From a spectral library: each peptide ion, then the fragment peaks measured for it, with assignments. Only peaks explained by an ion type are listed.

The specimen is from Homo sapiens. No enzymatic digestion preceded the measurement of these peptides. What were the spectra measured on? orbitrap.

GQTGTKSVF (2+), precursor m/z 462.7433
[72.082, 37] [immonium V] [84.045, 14] [immonium Q-NH3] [84.081, 21] [immonium K-NH3] [101.071, 6] [immonium Q] [120.081, 67] [immonium F] [158.092, 4] [a2+] [159.113, 5] [internal SV-CO] [166.086, 100] [y1+] [169.060, 48] [b2-NH3+] [186.087, 57] [b2+]
[187.107, 5] [internal SV] [212.139, 7] [internal TK-H2O] [230.149, 9] [internal TK] [270.109, 6] [b3-NH3+] [287.134, 6] [b3+] [370.208, 10] [y7++] [374.203, 3] [internal GTKS] [388.218, 4] [internal TGTK] [427.194, 4] [b5-H2O+] [480.279, 7] [y4+]
[638.347, 16] [y6+] [642.319, 9] [b7-H2O+] [660.332, 8] [b7+] [739.398, 16] [y7+] [741.380, 9] [b8-H2O+]
Confidence: 99%

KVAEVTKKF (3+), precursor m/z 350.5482
[74.061, 68] [immonium T] [84.045, 20] [immonium E-H2O] [84.081, 100] [immonium K-NH3] [102.055, 6] [immonium E] [120.081, 54] [immonium F] [166.086, 13] [y1+] [211.144, 6] [b2-NH3+] [294.181, 16] [y2+] [311.699, 4] [y5++] [367.217, 5] [y6-H2O++]
[411.222, 12] [b4-NH3+] [422.278, 6] [y3+] [428.251, 4] [b4+] [461.274, 6] [y8++] [523.323, 13] [y4+] [622.390, 8] [y5+] [751.430, 6] [y6+] [822.471, 26] [y7+]
Confidence: 90%

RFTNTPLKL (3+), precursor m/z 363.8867
[84.081, 14] [immonium K-NH3] [86.097, 60] [immonium L/I] [87.056, 4] [immonium N] [120.081, 100] [immonium F] [132.102, 7] [y1+] [235.670, 5] [y4++] [242.186, 6] [y2-H2O+] [243.170, 3] [y2-NH3+] [260.196, 22] [y2+] [276.179, 3] [a2+]
[304.177, 7] [b2+] [339.238, 3] [internal PLK] [373.283, 4] [y3+] [387.212, 4] [b3-H2O+] [405.221, 9] [b3+] [470.334, 10] [y4+] [491.275, 5] [a4+] [519.267, 31] [b4+] [958.543, 4] [b8+]
Confidence: 99%